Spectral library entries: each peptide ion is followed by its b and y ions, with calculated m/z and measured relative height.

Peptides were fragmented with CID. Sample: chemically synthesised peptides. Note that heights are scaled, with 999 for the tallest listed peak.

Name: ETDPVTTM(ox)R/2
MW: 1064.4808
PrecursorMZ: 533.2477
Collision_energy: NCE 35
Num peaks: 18
175.12 14 y1
231.10 15 b2
312.16 4 y5(2+)
322.15 52 y2
346.12 27 b3
360.69 335 y6(2+)
418.20 75 y7(2+)
423.20 205 y3
443.18 2 b4
468.73 4 y8(2+)
524.25 999 y4
542.25 8 b5
623.32 21 y5
643.29 6 b6
720.37 137 y6
744.34 2 b7
835.40 51 y7
891.38 2 b8

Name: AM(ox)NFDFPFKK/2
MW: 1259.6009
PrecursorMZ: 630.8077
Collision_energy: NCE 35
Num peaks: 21
219.08 117 b2
275.21 57 y2
333.12 96 b3
391.22 17 y6(2+)
422.28 59 y3
464.75 16 y7(2+)
480.19 127 b4
519.33 532 y4
521.77 247 y8(2+)
557.75 15 b9(2+)
595.22 745 b5
595.29 745 y9(2+)
666.40 999 y5
742.29 166 b6
781.42 430 y6
839.34 18 b7
928.49 236 y7
986.41 58 b8
1042.54 627 y8
1114.50 78 b9
1189.57 2 y9

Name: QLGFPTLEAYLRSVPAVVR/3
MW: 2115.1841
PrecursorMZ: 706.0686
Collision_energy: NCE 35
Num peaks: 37
242.15 12 b2
271.18 4 y5(2+)
274.19 1 y2
299.17 8 b3
320.71 1 y6(2+)
373.26 2 y3
442.28 6 y8(2+)
444.29 2 y4
446.24 20 b4
498.82 3 y9(2+)
541.35 80 y5
543.29 7 b5
580.35 5 y10(2+)
615.87 37 y11(2+)
640.41 2 y6
644.34 2 b6
680.39 23 y12(2+)
695.38 21 b12(2+)
727.45 6 y7
736.93 21 y13(2+)
738.90 1 b13(2+)
757.42 2 b7
787.46 20 y14(2+)
788.43 11 b14(2+)
835.98 999 y15(2+)
836.96 350 b15(2+)
872.48 1 b16(2+)
883.55 1 y8
886.47 1 b8
909.52 45 y16(2+)
922.01 1 b17(2+)
938.03 464 y17(2+)
957.50 1 b9
994.57 5 y18(2+)
1159.69 1 y10
1233.65 1 b11
1575.85 1 b14

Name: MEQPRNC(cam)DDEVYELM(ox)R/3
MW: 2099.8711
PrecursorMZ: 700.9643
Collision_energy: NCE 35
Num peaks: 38
261.09 60 b2
322.15 44 y2
364.18 53 y5(2+)
378.68 6 b6(2+)
389.15 91 b3
413.71 26 y6(2+)
435.24 111 y3
458.69 13 b7(2+)
478.23 9 y7(2+)
486.20 7 b4
516.21 58 b8(2+)
535.74 2 y8(2+)
564.28 278 y4
573.72 104 b9(2+)
593.26 14 y9(2+)
638.24 475 b10(2+)
642.30 26 b5
687.77 843 b11(2+)
727.34 989 y5
756.35 13 b6
769.31 209 b12(2+)
808.35 20 y12(2+)
826.41 218 y6
833.83 75 b13(2+)
856.87 999 y13(2+)
890.37 64 b14(2+)
916.38 12 b7
920.90 532 y14(2+)
955.46 71 y7
963.89 105 b15(2+)
985.42 149 y15(2+)
1031.40 15 b8
1070.48 56 y8
1146.43 22 b9
1185.51 15 y9
1275.47 50 b10
1374.54 54 b11
1537.60 2 b12

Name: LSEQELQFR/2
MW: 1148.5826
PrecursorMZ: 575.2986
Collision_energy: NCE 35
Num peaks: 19
175.12 71 y1
201.12 103 b2
282.17 10 y4(2+)
322.19 999 y2
330.17 59 b3
410.72 71 y6(2+)
450.25 928 y3
458.22 191 b4
475.24 216 y7(2+)
518.76 244 y8(2+)
563.33 733 y4
587.27 152 b5
692.37 564 y5
700.35 232 b6
820.43 530 y6
828.41 391 b7
949.47 367 y7
975.48 125 b8
1036.51 162 y8

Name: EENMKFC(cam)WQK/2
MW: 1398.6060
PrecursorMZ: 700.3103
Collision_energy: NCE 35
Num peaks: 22
259.09 67 b2
275.17 141 y2
373.14 217 b3
390.17 47 b6(2+)
461.25 182 y3
470.19 61 b7(2+)
504.18 202 b4
514.25 174 y7(2+)
571.27 811 y8(2+)
621.28 384 y4
627.26 285 b9(2+)
632.27 92 b5
635.79 475 y9(2+)
768.35 999 y5
779.34 95 b6
896.44 397 y6
939.37 142 b7
1027.49 166 y7
1125.45 152 b8
1141.53 113 y8
1253.51 163 b9
1270.57 63 y9

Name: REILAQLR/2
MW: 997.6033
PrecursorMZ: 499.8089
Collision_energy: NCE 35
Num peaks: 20
175.12 447 y1
244.15 3 y4(2+)
256.66 1 b4(2+)
286.15 168 b2
288.20 67 y2
292.18 42 b5(2+)
300.70 12 y5(2+)
356.21 22 b6(2+)
357.24 9 y6(2+)
399.24 129 b3
412.75 15 b7(2+)
416.26 60 y3
487.30 171 y4
512.32 400 b4
583.36 508 b5
600.38 379 y5
711.41 999 b6
713.47 771 y6
824.50 897 b7
842.51 901 y7

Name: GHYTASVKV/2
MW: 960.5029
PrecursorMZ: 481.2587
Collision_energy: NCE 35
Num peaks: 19
195.09 639 b2
230.10 8 b4(2+)
246.18 251 y2
252.16 1 y5(2+)
309.14 1 b6(2+)
345.25 57 y3
358.15 364 b3
384.22 8 y7(2+)
422.72 236 b8(2+)
432.28 576 y4
452.75 67 y8(2+)
459.20 159 b4
503.32 98 y5
530.24 89 b5
604.37 357 y6
617.27 79 b6
716.34 685 b7
767.43 999 y7
844.43 77 b8

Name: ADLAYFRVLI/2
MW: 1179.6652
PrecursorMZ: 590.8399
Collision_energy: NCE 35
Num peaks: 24
187.07 5 b2
245.19 67 y2
300.16 96 b3
324.22 1 y5(2+)
344.25 22 y3
371.19 118 b4
405.75 6 y6(2+)
419.22 16 b7(2+)
441.27 3 y7(2+)
468.75 128 b8(2+)
497.81 107 y8(2+)
500.36 106 y4
525.29 999 b9(2+)
534.26 207 b5
555.32 9 y9(2+)
647.42 360 y5
681.32 67 b6
810.49 440 y6
837.43 95 b7
881.52 150 y7
936.49 377 b8
994.61 17 y8
1049.58 237 b9
1109.64 1 y9

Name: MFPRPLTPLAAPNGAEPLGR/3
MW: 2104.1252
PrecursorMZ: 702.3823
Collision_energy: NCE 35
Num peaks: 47
221.64 2 y4(2+)
232.14 13 y2
279.12 36 b2
286.16 11 y5(2+)
315.17 9 b5(2+)
345.22 13 y3
350.19 4 y7(2+)
376.17 5 b3
407.21 9 y8(2+)
422.23 4 b7(2+)
442.28 278 y4
455.74 772 y9(2+)
491.26 141 y10(2+)
527.30 87 b9(2+)
562.82 593 b10(2+)
571.32 189 y5
583.32 14 y12(2+)
598.34 653 b11(2+)
629.32 52 b5
631.85 176 y13(2+)
642.36 68 y6
646.86 64 b12(2+)
682.37 55 y14(2+)
699.38 5 y7
732.40 67 b14(2+)
742.41 19 b6
767.91 178 b15(2+)
787.44 27 y16(2+)
813.42 99 y8
832.43 310 b16(2+)
843.45 109 b7
865.49 12 y17(2+)
910.47 999 y9
914.02 279 y18(2+)
937.50 62 b18(2+)
940.51 20 b8
966.01 30 b19(2+)
981.51 124 y10
987.55 18 y19(2+)
1052.55 51 y11
1053.59 67 b9
1124.63 96 b10
1165.63 4 y12
1195.67 432 b11
1262.69 5 y13
1292.72 3 b12
1663.86 2 b16

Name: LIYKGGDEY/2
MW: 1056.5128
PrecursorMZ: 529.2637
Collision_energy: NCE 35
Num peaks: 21
182.08 82 y1
227.18 228 b2
259.67 1 b4(2+)
311.12 14 y2
334.65 1 y6(2+)
374.21 69 b7(2+)
390.24 21 b3
416.18 13 y7(2+)
426.15 3 y3
438.73 130 b8(2+)
472.72 10 y8(2+)
483.17 3 y4
518.33 17 b4
540.19 18 y5
575.36 2 b5
632.38 12 b6
668.29 47 y6
747.40 98 b7
831.35 999 y7
876.45 223 b8
944.44 18 y8

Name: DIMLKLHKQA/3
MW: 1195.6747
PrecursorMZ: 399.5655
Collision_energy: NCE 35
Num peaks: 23
218.11 5 y2
229.12 64 b2
242.14 5 y4(2+)
298.68 5 y5(2+)
301.17 1 b5(2+)
346.21 12 y3
357.71 2 b6(2+)
360.16 11 b3
362.73 23 y6(2+)
419.27 140 y7(2+)
426.24 2 b7(2+)
473.24 2 b4
484.79 999 y8(2+)
490.29 6 b8(2+)
541.33 7 y9(2+)
554.32 10 b9(2+)
596.35 9 y5
601.34 1 b5
714.42 1 b6
724.45 6 y6
837.53 2 y7
851.48 1 b7
979.58 1 b8

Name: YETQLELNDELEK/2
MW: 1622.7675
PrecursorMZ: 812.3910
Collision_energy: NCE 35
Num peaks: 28
276.16 23 y2
293.11 98 b2
374.18 1 y6(2+)
389.24 45 y3
394.16 60 b3
495.24 1 y8(2+)
518.28 75 y4
522.22 55 b4
551.78 6 y9(2+)
615.81 26 y10(2+)
633.31 140 y5
635.30 199 b5
666.34 415 y11(2+)
730.86 42 y12(2+)
747.35 477 y6
764.35 182 b6
860.44 624 y7
877.43 129 b7
989.48 999 y8
991.47 53 b8
1102.56 618 y9
1106.50 57 b9
1230.62 155 y10
1235.54 53 b10
1331.67 304 y11
1348.63 50 b11
1460.71 27 y12
1477.67 91 b12

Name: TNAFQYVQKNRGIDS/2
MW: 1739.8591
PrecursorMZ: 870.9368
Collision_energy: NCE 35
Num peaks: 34
287.14 34 b3
334.16 2 y3
391.18 5 y4
395.21 1 y7(2+)
434.20 16 b4
459.24 2 y8(2+)
540.78 4 b9(2+)
547.28 29 y5
562.26 25 b5
590.31 12 y10(2+)
654.34 17 y11(2+)
661.33 106 y6
675.85 92 b11(2+)
704.36 23 b12(2+)
725.33 43 b6
727.87 77 y12(2+)
760.90 72 b13(2+)
763.39 84 y13(2+)
789.42 110 y7
818.42 999 b14(2+)
820.41 45 y14(2+)
824.39 40 b7
917.48 118 y8
952.45 15 b8
1016.55 107 y9
1080.55 12 b9
1179.61 127 y10
1194.59 13 b10
1307.67 57 y11
1350.69 7 b11
1407.71 1 b12
1454.74 16 y12
1520.80 1 b13
1525.78 6 y13